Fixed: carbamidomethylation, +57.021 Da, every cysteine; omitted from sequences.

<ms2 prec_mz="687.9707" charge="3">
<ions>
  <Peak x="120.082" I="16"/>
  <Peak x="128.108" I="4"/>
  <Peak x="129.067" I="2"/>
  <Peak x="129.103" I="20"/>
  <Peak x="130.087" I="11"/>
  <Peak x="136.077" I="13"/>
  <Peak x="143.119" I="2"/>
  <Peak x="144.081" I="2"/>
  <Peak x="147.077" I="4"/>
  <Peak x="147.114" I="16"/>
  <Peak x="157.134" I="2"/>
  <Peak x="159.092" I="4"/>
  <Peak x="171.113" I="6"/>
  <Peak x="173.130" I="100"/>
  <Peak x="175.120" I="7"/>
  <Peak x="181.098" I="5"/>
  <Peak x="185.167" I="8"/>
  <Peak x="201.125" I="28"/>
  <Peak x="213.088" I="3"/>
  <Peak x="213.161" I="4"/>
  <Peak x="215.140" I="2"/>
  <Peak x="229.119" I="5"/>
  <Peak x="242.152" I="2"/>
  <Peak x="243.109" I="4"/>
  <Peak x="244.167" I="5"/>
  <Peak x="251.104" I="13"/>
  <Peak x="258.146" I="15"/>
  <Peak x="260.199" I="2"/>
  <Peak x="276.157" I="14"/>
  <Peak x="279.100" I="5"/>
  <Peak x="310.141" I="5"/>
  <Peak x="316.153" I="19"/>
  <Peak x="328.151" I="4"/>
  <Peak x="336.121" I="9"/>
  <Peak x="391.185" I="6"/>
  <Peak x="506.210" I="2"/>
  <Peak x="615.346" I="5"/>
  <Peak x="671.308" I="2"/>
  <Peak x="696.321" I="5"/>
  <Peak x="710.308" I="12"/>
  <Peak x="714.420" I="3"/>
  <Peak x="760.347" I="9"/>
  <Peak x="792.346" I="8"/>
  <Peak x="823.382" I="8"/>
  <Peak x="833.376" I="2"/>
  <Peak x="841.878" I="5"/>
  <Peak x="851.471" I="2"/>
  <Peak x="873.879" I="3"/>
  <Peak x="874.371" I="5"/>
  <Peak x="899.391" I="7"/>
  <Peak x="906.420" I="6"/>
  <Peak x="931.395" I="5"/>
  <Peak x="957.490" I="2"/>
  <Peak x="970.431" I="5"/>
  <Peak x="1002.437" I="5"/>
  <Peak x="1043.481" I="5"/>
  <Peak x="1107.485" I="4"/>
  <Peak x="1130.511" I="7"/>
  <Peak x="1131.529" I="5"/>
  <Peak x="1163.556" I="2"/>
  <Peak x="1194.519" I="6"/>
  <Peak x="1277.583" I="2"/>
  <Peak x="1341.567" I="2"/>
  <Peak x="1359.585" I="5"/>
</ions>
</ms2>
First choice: SLDYGANFSHM[Oxidation]LGFDDEK
Confidence: 99%
Modified residues: oxidation on M11 | Precursor mass error: +5.7 ppm | Explained intensity: 76% | Bond coverage: 12 of 17 | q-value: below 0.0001 | Order taken from the database: S1-L2, G5-F8, G13-F14
Peaks accounted for: 120.082 F immonium, 129.067 int GA, 129.103 y1-H2O, 130.087 y1-NH3, 136.077 Y immonium, 143.119 int LG-CO, 147.114 y1, 171.113 int LG, 173.130 a2, 201.125 b2, 229.119 int LD, 243.109 int GAN, 251.104 int DY-CO, 258.146 y2-H2O, 276.157 y2, 279.100 int DY, 316.153 b3, 336.121 int DYG, 391.185 y3, 506.210 y4, 710.308 y6, 760.347 y14-CH4SO²⁺, 792.346 y14²⁺, 823.382 y7, 841.878 y15-CH4SO²⁺, 873.879 y15²⁺, 899.391 y16-CH4SO²⁺, 931.395 y16²⁺, 970.431 y8, 1043.481 y9-CH4SO, 1107.485 y9, 1194.519 y10, 1277.583 y11-CH4SO

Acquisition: Source species: Arabidopsis thaliana. Experimental condition: strain: Col-0; genotype: wild type; material: seedlings (cotyledons); treatment: lincomycin; time: 6 days after sowing; extract: soluble protein fraction. The digestion used trypsin. These spectra were measured on Q Exactive.